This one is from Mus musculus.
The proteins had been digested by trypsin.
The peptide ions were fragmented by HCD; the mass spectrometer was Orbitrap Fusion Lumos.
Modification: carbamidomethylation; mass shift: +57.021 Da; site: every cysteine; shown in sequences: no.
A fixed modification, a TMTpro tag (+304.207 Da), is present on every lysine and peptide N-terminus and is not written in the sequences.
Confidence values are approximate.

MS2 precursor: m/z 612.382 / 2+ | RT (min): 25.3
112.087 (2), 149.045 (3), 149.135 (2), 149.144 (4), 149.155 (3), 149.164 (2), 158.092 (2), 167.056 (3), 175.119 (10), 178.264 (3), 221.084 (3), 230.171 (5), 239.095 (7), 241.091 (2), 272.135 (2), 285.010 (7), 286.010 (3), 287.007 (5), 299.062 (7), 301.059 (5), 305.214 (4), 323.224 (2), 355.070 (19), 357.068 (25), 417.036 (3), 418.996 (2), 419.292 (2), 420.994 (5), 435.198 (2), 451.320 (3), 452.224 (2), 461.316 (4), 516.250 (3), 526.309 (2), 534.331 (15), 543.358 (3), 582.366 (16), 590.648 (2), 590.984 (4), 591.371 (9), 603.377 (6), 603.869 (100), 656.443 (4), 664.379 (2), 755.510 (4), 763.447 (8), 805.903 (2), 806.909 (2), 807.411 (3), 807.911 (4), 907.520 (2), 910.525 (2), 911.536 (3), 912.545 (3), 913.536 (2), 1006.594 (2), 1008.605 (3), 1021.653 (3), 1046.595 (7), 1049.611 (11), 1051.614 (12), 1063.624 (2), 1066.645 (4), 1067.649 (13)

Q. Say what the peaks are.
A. 175.119 -> y_1+, 452.224 -> y_4+, 664.379 -> y_6+, 763.447 -> y_7+, 461.316 -> b_1+, 158.092 -> y_1-NH3+, 272.135 -> y_3-NH3+, 435.198 -> y_4-NH3+, 543.358 -> b_2-NH3+, 656.443 -> b_3-NH3+, 755.510 -> b_4-NH3+, 603.377 -> parent-H2O++, 603.869 -> parent-NH3++, 112.087 -> imm(R-NH3), 305.214 -> tag ion

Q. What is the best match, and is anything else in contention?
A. RVLVYGGR (confident)

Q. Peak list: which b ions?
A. b1.